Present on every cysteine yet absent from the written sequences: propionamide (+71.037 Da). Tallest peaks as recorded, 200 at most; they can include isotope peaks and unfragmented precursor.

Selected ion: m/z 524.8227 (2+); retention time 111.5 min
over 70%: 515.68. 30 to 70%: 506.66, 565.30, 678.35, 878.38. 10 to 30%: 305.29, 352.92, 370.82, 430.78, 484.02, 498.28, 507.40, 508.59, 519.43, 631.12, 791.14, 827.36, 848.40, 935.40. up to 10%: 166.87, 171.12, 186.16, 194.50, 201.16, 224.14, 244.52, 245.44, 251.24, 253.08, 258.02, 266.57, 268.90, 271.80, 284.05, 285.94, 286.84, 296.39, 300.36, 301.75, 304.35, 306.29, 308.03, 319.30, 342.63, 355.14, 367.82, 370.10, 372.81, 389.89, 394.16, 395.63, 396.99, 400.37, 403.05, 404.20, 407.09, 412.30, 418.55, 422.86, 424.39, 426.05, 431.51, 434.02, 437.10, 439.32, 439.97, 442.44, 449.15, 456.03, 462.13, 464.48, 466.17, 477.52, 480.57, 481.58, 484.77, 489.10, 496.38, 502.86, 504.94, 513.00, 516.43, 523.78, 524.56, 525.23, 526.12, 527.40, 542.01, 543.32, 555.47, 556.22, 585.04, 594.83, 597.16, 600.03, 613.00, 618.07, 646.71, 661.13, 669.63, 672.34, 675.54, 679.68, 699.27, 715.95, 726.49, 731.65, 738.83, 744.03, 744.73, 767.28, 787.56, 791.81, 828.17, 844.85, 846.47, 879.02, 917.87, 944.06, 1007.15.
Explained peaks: y3 +TGK (305.29) | y5 +FL (565.30) | y6 +L (678.35) | y7 +L (791.14) | y8 +S (878.38) | y9 +G (935.40) | b3 +LGS (258.02) | b4 +L (370.82) | b5 +L (484.02) | b6 +F (631.12) | y8-H2O^2+ (430.78) | b4-H2O (352.92) | b5-H2O (466.17) | b7-H2O (726.49) | b8-H2O (827.36) | precursor-H2O^2+ (515.68) | b8-H2O 13C (828.17)
Putative peptide: LGSLLFLTGK (99%)
Chemical formula: C50H85N11O13; Theoretical neutral mass: 1047.6328 Da; Cleavages seen: 7 of 9; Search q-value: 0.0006; Source protein: Elongation factor G (Defa_04140, A0ABQ0E5G6); Protein positions: 341-350

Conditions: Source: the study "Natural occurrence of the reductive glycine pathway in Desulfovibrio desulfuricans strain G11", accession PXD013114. Species of origin: Desulfovibrio falkowii. Recorded for this sample: strain: G11 (DSM 7057); material: cells; medium: heterotrophic (acetate/H2/CO2/sulphate); time: late exponential phase. The digesting enzyme was trypsin. MS/MS on LTQ Orbitrap, fragmentation by CID. Low-resolution MS/MS; allow 0.5 m/z on fragment masses.